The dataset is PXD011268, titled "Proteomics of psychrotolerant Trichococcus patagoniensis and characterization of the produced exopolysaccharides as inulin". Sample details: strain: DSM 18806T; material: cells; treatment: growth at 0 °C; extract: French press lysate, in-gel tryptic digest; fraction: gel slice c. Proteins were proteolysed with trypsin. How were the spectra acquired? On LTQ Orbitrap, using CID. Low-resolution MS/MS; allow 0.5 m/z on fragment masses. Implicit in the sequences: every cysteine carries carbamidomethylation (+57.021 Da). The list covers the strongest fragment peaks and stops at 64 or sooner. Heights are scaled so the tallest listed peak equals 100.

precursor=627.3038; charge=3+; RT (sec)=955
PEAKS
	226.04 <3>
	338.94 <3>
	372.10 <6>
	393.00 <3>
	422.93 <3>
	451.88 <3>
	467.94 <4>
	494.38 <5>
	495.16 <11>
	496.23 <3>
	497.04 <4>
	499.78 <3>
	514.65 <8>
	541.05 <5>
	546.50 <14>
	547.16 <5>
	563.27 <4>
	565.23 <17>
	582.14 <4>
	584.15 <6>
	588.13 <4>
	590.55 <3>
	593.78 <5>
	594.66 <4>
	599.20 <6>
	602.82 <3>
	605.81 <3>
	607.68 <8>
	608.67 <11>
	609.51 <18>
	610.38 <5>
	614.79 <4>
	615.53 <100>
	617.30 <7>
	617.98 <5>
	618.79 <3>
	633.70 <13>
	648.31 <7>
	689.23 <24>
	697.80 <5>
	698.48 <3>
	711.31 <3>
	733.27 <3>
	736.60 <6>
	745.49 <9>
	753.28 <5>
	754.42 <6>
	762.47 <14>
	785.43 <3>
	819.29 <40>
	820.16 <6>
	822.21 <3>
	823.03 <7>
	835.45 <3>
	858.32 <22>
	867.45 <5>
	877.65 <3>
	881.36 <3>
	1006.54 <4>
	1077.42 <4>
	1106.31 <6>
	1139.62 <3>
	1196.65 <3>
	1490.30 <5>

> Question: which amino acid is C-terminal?
Lysine, symbol K.

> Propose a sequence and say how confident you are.
1. EINEQHTNEHYLPGAK | 99%

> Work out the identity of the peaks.
819.29 y14++; 858.32 b15-H2O++; 565.23 y10++; 546.50 y14+++; 762.47 y13++; 633.70 y11++; 608.67 b10-NH3++; 607.68 b10-H2O++; 648.31 y6; 372.10 y4; 697.80 y12++; 1077.42 b9-H2O; 835.45 b7-NH3; 733.27 b6-H2O; 785.43 y7

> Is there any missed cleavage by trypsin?
No.

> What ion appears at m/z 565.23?
m/z 565.23 = y10++; the last 10 residues (TNEHYLPGAK), charge 2+.

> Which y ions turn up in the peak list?
y4, y6, y7, y10, y11, y12, y13 and y14.